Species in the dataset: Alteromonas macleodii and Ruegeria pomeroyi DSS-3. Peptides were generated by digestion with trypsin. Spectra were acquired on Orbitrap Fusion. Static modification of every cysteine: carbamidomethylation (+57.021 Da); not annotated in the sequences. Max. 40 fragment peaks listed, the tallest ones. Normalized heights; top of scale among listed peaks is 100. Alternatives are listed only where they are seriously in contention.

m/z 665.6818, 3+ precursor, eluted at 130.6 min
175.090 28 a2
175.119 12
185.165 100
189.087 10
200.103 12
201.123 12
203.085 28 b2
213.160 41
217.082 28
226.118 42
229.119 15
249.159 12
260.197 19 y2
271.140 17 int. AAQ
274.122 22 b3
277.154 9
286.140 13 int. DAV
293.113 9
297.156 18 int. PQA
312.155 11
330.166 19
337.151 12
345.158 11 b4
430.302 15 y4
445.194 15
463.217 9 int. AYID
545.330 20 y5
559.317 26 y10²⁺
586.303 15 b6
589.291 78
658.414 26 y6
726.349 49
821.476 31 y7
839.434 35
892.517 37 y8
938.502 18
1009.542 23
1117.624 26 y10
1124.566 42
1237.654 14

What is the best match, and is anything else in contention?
{"AMAAQLYEPQAYIDAVLK": 0.90}

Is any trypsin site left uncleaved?
It has none.

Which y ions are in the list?
y2, y4, y5, y6, y7, y8 and y10.